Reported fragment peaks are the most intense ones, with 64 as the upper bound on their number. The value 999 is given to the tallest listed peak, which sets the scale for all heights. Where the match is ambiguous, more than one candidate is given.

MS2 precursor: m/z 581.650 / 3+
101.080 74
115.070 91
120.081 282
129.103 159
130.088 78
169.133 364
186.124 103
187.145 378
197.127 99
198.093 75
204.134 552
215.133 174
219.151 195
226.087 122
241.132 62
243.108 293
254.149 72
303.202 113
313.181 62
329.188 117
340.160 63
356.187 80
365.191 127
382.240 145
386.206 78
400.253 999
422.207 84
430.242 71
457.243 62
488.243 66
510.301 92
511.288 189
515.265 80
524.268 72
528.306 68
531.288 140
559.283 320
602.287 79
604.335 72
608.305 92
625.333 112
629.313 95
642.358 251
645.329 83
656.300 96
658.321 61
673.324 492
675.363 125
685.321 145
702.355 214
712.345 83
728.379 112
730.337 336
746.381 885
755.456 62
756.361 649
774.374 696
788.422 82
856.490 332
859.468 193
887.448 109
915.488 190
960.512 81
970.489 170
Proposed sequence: ATRTENTITINQPVGK
Estimated probability: 0.99
Runners-up: -
Modified residues: none
Formula: C73H127N23O26
Intensity explained: 65%
Bond coverage: 11 of 15
Precursor neutral mass: 1741.928 Da
Fragment ions: 204.13 [y(2)] | 303.20 [y(3)] | 400.25 [y(4)] | 528.31 [y(5)] | 642.36 [y(6)] | 856.49 [y(8)] | 329.19 [b(3)] | 430.24 [b(4)] | 559.28 [b(5)] | 673.32 [b(6)] | 774.37 [b(7)] | 887.45 [b(8)] | 129.10 [y(1)-H2O] | 130.09 [y(1)-NH3] | 186.12 [y(2)-H2O] | 511.29 [y(5)-NH3] | 625.33 [y(6)-NH3] | 656.30 [b(6)-NH3] | 756.36 [b(7)-H2O] | 970.49 [b(9)-H2O] | 531.29 [a(5)] | 645.33 [a(6)] | 746.38 [a(7)] | 169.13 [int PV-CO] | 197.13 [int PV] | 243.11 [int NQ] | 254.15 [int PVG] | 340.16 [int NQP] | 457.24 [int TINQ] | 488.24 [int TRTE]

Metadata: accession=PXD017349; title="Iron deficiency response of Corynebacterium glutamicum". Organism of origin: Corynebacterium glutamicum ATCC 13032. The sample: strain: ATCC 13032; genotype: wild type; material: cells; medium: glucose minimal medium; time: late exponential phase; treatment: regular iron; dose: 36 µM iron. Digest: trypsin. MS/MS acquired on TripleTOF 6600.